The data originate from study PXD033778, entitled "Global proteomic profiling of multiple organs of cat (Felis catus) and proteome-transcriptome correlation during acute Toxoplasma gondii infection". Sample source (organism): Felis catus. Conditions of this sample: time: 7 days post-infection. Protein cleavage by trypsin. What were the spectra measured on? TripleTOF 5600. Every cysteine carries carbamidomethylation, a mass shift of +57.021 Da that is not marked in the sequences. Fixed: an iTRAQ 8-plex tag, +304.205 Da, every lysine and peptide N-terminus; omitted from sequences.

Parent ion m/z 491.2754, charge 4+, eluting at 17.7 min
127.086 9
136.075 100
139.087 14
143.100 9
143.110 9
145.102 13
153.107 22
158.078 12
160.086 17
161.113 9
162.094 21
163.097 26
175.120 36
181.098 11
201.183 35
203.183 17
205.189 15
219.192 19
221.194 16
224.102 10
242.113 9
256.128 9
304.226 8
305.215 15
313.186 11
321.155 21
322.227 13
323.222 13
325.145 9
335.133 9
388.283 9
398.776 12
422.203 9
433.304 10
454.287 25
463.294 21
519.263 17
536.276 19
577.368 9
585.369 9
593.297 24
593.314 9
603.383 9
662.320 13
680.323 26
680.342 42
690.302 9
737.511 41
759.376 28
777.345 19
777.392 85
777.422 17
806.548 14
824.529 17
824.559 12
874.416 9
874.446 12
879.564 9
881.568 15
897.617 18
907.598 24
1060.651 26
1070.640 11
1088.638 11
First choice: KSTYPPSGPTYR
Reliability: 99%
Formula: C75[13C]14H140N22[15N]2O25
Calculated monoisotopic mass: 1961.0832 Da
Error: -5.4 ppm
Bonds covered: 9 of 11
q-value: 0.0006
Protein match: Acid ceramidase (ASAH1, A0ABI7WUS1)
Organism: Felis catus
Precursor neutral mass: 1961.072 Da
Ion assignments: 136.075 [immonium Y] | 175.120 [y1] | 224.102 [int PSG-H2O] | 242.113 [int PSG] | 256.128 [int GPT] | 305.215 [whole tag] | 321.155 [y2-NH3] | 422.203 [y3-NH3] | 454.287 [b3-H2O^2] | 463.294 [b3^2] | 519.263 [y9^2] | 536.276 [y4] | 593.297 [y5] | 662.320 [y6-H2O] | 680.342 [y6] | 737.511 [b1] | 759.376 [y7-H2O] | 777.392 [y7] | 806.548 [b2-H2O] | 824.559 [b2] | 874.446 [y8] | 907.598 [b3-H2O] | 1070.640 [b4-H2O] | 1088.638 [b4]